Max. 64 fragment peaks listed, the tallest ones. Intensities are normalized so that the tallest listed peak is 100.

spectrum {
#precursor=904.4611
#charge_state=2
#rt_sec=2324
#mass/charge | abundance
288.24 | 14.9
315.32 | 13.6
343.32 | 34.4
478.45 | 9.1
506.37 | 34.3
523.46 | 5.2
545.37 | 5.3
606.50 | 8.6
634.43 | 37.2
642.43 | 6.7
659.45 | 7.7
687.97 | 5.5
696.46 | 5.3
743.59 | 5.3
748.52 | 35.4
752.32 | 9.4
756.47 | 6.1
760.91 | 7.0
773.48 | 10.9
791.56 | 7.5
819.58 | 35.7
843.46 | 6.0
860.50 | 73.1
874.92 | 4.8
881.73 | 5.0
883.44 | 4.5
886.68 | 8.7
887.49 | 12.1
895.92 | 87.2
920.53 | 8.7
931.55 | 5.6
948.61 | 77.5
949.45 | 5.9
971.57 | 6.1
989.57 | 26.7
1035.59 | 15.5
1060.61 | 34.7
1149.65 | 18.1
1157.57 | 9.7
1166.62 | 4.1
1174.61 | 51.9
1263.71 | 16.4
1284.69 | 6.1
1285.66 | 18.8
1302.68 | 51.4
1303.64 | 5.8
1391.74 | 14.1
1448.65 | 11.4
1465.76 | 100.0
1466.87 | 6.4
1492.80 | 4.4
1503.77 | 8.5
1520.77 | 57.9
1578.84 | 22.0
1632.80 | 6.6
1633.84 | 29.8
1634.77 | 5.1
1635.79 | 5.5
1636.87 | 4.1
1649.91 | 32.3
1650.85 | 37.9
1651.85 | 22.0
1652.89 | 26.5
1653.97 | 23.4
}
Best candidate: (tmt)-LYQNAESNNQELR
Confidence in the match: very high, 99%
Modifications: a TMT 6/10/11-plex tag on the N-terminus
Formula: C73[13C]4H123N22[15N]O27
Precursor mass error: +0.7 ppm
Intensity explained: 80%
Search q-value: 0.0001
Protein: Angiogenic factor with G patch and FHA domains 1 (AGGF1, Q8N302)
Peak assignments:
| m/z | ion |
|---|---|
| 288.24 | y2 |
| 315.32 | a1 |
| 343.32 | b1 |
| 478.45 | a2 |
| 506.37 | b2 |
| 545.37 | y4 |
| 606.50 | a3 |
| 634.43 | b3 |
| 642.43 | y5-NH3 |
| 659.45 | y5 |
| 748.52 | b4 |
| 756.47 | y6-NH3 |
| 773.48 | y6 |
| 791.56 | a5 |
| 819.58 | b5 |
| 843.46 | y7-NH3 |
| 860.50 | y7 |
| 895.92 | p-H2O++ |
| 920.53 | a6 |
| 931.55 | b6-NH3 |
| 948.61 | b6 |
| 949.45 | b6 isotope |
| 971.57 | y8-H2O |
| 989.57 | y8 |
| 1035.59 | b7 |
| 1060.61 | y9 |
| 1149.65 | b8 |
| 1157.57 | y10-NH3 |
| 1174.61 | y10 |
| 1263.71 | b9 |
| 1284.69 | y11-H2O |
| 1285.66 | y11-NH3 |
| 1302.68 | y11 |
| 1303.64 | y11 isotope |
| 1391.74 | b10 |
| 1448.65 | y12-NH3 |
| 1465.76 | y12 |
| 1466.87 | y12 isotope |
| 1492.80 | a11 |
| 1503.77 | b11-NH3 |
| 1520.77 | b11 |
| 1633.84 | b12 |
| 1634.77 | b12 isotope |

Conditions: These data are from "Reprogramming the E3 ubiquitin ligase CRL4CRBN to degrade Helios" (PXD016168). Origin (species): Homo sapiens. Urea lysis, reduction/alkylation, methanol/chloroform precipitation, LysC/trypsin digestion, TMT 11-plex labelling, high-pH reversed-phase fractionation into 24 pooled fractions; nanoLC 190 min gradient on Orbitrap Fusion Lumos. Sample conditions: run type: fraction series; strain: Jurkat; material: cells; health: T-cell acute lymphoblastic leukemia cell line; time: 4 hours; tmt channels: vehicle (DMSO) x3, ALV1 1 µM, ALV2 1 µM; fraction: 17. The protease here was trypsin. Run on Orbitrap Fusion Lumos, fragmented with CID. MS2 resolution: low (0.5 m/z tolerance).